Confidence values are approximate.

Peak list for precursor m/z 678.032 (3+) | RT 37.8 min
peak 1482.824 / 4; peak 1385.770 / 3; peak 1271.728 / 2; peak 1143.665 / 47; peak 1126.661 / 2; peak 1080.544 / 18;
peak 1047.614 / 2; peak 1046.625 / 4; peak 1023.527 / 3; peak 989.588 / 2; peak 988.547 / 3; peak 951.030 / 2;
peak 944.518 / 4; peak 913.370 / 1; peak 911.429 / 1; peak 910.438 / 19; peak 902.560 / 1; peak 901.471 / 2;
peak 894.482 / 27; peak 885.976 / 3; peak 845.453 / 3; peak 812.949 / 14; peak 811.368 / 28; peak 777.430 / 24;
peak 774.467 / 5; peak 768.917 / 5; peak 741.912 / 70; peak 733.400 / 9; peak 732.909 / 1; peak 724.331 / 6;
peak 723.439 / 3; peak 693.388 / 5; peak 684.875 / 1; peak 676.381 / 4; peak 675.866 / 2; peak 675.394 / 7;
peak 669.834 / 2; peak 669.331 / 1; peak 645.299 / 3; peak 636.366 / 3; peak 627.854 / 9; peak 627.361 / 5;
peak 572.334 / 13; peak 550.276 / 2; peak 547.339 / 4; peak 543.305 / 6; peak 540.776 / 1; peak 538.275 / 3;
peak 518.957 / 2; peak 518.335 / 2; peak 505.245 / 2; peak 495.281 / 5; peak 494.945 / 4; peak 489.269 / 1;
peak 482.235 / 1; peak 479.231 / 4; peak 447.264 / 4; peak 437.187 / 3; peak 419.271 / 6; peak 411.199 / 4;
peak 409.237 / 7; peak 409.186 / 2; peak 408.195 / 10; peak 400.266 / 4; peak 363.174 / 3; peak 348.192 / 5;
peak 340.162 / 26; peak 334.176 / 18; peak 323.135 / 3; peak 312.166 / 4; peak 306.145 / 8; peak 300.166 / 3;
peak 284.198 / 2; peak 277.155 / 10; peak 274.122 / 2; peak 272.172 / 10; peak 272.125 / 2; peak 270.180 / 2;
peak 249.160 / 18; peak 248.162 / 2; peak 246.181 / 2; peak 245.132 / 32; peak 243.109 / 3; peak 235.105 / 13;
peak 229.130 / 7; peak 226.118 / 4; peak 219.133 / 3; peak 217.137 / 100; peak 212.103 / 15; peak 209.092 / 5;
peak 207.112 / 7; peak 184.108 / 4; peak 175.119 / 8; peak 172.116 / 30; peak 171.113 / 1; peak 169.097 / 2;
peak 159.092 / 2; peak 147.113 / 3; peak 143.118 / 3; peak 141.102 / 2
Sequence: MIYAAPNQPGSKVQFKPR, confident
Elemental formula: C92H146N26O24S
Monoisotopic mass: 2031.0724 Da
Share of listed intensity explained: 67%
Backbone bonds with an ion: 17 of 17
From protein: Aldehyde dehydrogenase family protein (MXAN_5040, Q1D2C8)
Protein positions: 1-18
Species: Myxococcus xanthus
Measured neutral mass: 2031.074 Da
Residues the ladder does not order: none
What each peak is: 175.119 (y1 +R), 272.172 (y2 +P), 400.266 (y3 +K), 547.339 (y4 +F), 675.394 (y5 +Q), 774.467 (y6 +V), 902.560 (y7 +K), 989.588 (y8 +S), 1046.625 (y9 +G), 1143.665 (y10 +P), 572.334 (y10++), 1271.728 (y11 +Q), 636.366 (y11++), 1385.770 (y12 +N), 693.388 (y12++), 1482.824 (y13 +P), 741.912 (y13++), 777.430 (y14++ +A), 812.949 (y15++ +A), 894.482 (y16++ +Y), 951.030 (y17++ +I), 245.132 (b2 +MI), 408.195 (b3 +Y), 479.231 (b4 +A), 550.276 (b5 +A), 627.361 (y11-H2O++), 627.854 (y11-NH3++), 684.875 (y12-NH3++), 732.909 (y13-H2O++), 733.400 (y13-NH3++), 768.917 (y14-NH3++), 885.976 (y16-NH3++), 217.137 (a2), 141.102 (internal AP-CO), 169.097 (internal AP), 184.108 (internal PN-CO), 212.103 (internal PN), 226.118 (internal QP), 243.109 (internal NQ), 249.160 (internal IY-CO), 277.155 (internal IY), 306.145 (internal YAA), 340.162 (internal PNQ), 348.192 (internal IYA), 411.199 (internal APNQ)

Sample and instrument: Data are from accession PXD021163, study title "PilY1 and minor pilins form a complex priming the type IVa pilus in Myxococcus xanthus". Sampled organism(s): Myxococcus xanthus DK 1622. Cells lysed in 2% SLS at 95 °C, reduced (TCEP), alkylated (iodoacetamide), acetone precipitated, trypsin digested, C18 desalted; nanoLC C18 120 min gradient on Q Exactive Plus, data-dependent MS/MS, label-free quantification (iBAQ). Sample details: strain: DK1622 derivative. The proteins were cleaved with trypsin.